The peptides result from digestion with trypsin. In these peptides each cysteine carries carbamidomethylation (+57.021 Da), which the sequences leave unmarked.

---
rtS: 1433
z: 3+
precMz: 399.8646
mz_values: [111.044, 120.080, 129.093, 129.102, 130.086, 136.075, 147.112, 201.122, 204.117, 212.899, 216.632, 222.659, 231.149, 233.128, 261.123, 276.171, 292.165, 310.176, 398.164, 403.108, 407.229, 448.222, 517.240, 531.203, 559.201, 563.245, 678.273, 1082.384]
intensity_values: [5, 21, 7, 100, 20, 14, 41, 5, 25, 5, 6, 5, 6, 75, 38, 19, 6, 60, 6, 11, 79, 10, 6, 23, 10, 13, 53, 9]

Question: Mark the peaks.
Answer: y1 at 147.11, y2 at 310.18, y3 at 407.23, y3^2+ at 204.12, b2 at 276.17, b4 at 448.22, b5 at 563.25, b6 at 678.27, y1-18 at 129.10, y1-17 at 130.09, y2-18 at 292.17, b9-18^2+ at 517.24, int. PY-28 at 233.13, int. PY at 261.12, int. GDDD at 403.11, imm F at 120.08, imm Y at 136.08

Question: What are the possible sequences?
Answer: {"FKGDDDIPYK": "99%"}

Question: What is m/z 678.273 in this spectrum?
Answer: The signal at m/z 678.273 corresponds to b6, namely the first 6 residues (FKGDDD), charge 1+.

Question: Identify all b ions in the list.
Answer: b2, b4, b5 and b6.

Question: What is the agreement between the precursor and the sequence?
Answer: Computed m/z 399.8644, giving +0.5 ppm error.

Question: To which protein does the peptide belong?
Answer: Something about silencing protein 10 (SAS10, Q12136), residues 434 to 443.